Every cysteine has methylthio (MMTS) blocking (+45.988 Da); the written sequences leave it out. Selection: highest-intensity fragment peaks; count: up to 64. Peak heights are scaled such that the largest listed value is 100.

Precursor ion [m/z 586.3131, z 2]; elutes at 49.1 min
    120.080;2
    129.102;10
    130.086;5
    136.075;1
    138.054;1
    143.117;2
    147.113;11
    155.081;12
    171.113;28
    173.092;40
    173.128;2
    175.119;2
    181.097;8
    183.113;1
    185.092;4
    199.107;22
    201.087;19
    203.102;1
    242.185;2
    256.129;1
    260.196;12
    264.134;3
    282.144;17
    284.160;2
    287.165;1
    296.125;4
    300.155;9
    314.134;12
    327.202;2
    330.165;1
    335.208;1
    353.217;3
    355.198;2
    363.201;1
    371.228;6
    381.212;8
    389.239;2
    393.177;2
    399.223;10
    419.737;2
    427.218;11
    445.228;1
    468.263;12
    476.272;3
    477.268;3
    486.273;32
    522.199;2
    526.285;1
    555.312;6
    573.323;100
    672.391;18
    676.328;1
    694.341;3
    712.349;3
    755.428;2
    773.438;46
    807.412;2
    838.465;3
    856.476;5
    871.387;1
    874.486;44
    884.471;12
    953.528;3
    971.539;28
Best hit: AEPTTVPSELK [99%]
Mods: none; Chemical formula: C51H86N12O19; Calculated mass: 1170.6132 Da; Matched intensity: 85%; Backbone bonds with an ion: 9 of 10; Neutral mass: 1170.612 Da; Order taken from the database: A1-E2
Peak assignments: 129.10 y(1)-H2O | 130.09 y(1)-NH3 | 147.11 y(1) | 171.11 internal PT-CO | 173.09 a(2) | 181.10 internal PT-H2O | 185.09 internal PS | 199.11 internal PT | 201.09 b(2) | 203.10 internal TT | 242.19 y(2)-H2O | 260.20 y(2) | 282.14 internal PTT-H2O | 284.16 internal VPS | 287.17 y(5)²⁺ | 296.13 internal PSE-H2O | 300.16 internal PTT | 314.13 internal PSE | 330.17 internal SEL | 371.23 y(3)-H2O | 389.24 y(3) | 399.22 internal PTTV | 427.22 internal PSEL | 476.27 y(4) | 477.27 y(9)-H2O²⁺ | 486.27 y(9)²⁺ | 555.31 y(5)-H2O | 573.32 y(5) | 672.39 y(6) | 755.43 y(7)-H2O | 773.44 y(7) | 856.48 y(8)-H2O | 874.49 y(8) | 953.53 y(9)-H2O | 971.54 y(9)

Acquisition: The sample material stems from Marchantia polymorpha. The peptides result from digestion with trypsin. Which instrument and fragmentation? Orbitrap Exploris 480 and HCD.